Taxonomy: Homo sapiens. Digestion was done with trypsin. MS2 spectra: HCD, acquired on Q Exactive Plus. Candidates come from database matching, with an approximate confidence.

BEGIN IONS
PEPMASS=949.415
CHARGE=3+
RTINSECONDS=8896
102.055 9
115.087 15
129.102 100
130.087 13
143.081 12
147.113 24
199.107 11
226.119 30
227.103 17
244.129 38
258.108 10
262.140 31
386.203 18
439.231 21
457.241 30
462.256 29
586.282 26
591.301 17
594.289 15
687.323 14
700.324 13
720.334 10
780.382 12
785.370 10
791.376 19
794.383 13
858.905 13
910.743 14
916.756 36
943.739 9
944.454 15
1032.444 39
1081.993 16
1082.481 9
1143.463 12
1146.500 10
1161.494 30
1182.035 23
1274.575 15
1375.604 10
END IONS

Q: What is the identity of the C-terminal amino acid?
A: Lysine, i.e. K.

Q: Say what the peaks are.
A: 147.113 -> y1 | 262.140 -> y2 | 462.256 -> y4 | 591.301 -> y5 | 720.334 -> y6 | 791.376 -> y7 | 143.081 -> b2 | 258.108 -> b3 | 386.203 -> b4 | 457.241 -> b5 | 586.282 -> b6 | 700.324 -> b8 | 944.454 -> b10 | 594.289 -> b12++ | 687.323 -> b14++ | 794.383 -> b16++ | 858.905 -> b17++ | 129.102 -> y1-H2O | 130.087 -> y1-NH3 | 244.129 -> y2-H2O | 1032.444 -> y10-H3PO4 | 1161.494 -> y11-H3PO4 | 1274.575 -> y12-H3PO4 | 1081.993 -> y21-H3PO4++ | 1146.500 -> y22-H3PO4++ | 1182.035 -> y23-H3PO4++ | 439.231 -> b5-H2O | 115.087 -> a2 | 916.756 -> precursor-H3PO4+++ | 943.739 -> precursor-NH3+++ | 102.055 -> Imm-E

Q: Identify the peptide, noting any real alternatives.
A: AADKAEGGPFKDGETLEGS(+79.97)DAEESLDK
Estimated confidence: high, 99%

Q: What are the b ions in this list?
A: b2, b3, b4, b5, b6, b8, b10, b12, b14, b16 and b17.

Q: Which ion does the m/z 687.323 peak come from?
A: The peak at m/z 687.323 comes from b14++, that is, the first 14 residues (AADKAEGGPFKDGE), charge 2+.